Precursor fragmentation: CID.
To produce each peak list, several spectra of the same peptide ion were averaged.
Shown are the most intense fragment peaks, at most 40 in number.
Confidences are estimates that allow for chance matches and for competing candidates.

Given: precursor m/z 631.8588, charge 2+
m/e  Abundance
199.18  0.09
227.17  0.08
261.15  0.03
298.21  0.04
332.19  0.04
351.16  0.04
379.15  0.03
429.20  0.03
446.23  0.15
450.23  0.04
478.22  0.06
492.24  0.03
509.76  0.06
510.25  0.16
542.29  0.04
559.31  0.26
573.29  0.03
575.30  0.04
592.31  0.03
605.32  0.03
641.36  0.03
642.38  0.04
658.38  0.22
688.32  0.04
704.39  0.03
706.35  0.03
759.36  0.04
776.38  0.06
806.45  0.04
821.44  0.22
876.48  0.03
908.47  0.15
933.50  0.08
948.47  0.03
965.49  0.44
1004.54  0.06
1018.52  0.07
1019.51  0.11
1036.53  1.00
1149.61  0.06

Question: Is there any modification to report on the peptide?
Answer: None.

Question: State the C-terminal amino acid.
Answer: Residue: lysine (K).

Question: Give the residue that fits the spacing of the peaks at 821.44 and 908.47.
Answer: Gap 87.03: serine (S), residue mass 87.03.

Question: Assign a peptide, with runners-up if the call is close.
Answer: LIAGSYVLNANK (secure)

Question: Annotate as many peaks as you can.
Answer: y10+ = 1036.53 | y9+ = 965.49 | y5+ = 559.31 | y6+ = 658.38 | y7+ = 821.44 | y10-NH3++ = 510.25 | y8+ = 908.47 | y4+ = 446.23 | y10-NH3+ = 1019.51 | a2+ = 199.18 | b2+ = 227.17 | y10-H2O+ = 1018.52 | y11+ = 1149.61 | y10-H2O++ = 509.76 | y5-NH3+ = 542.29 | b3+ = 298.21 | y3+ = 332.19 | y11++ = 575.30 | b7+ = 704.39 | y4-NH3+ = 429.20 | y9-NH3+ = 948.47 | internal AGSY = 379.15 | y2+ = 261.15 | y6-NH3+ = 641.36 | b6+ = 605.32

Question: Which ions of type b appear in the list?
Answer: b2, b3, b6 and b7.

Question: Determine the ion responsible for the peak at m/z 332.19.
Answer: m/z 332.19 is labelled y3+, which refers to the last 3 residues (ANK), charge 1+.

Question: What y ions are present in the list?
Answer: y2, y3, y4, y5, y6, y7, y8, y9, y10 and y11.